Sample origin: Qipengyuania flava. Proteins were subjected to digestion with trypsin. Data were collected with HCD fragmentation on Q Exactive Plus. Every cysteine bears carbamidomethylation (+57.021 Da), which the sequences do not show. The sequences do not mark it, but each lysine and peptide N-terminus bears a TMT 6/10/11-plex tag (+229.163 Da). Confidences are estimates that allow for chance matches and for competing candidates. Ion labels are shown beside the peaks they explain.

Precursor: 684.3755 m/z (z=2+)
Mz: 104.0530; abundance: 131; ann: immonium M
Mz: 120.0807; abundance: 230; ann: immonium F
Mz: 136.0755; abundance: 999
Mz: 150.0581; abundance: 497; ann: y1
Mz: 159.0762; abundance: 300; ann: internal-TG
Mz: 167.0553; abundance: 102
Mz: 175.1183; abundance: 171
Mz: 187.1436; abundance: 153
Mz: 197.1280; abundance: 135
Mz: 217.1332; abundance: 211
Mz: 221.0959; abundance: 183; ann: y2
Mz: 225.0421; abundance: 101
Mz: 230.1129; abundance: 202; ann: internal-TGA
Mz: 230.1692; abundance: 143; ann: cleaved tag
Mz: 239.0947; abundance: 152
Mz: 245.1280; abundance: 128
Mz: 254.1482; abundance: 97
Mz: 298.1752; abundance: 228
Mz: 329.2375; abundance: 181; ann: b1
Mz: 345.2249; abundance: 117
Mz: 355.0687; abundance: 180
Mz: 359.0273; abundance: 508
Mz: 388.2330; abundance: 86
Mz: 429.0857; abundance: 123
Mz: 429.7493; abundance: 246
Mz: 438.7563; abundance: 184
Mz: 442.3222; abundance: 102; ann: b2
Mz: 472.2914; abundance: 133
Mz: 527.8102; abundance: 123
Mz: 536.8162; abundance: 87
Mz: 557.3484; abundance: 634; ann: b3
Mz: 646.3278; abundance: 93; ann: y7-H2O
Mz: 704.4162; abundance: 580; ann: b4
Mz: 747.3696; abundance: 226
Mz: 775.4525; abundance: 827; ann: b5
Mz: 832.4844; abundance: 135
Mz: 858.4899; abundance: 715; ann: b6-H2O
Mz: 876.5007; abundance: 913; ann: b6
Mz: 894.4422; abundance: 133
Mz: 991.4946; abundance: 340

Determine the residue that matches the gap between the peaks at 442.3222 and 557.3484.
A gap of 115.0262 fits aspartate (D), residue mass 115.0269.

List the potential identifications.
VLDFATLTGAM (confidence 99%)

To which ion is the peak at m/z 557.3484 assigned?
Ion: b3. m/z: 557.3484. Corresponds to the first 3 residues (VLD), charge 1+.

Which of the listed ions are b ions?
b1, b2, b3, b4, b5 and b6.

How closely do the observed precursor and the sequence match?
That is an error of -0.4 ppm, since the calculated m/z is 684.3757.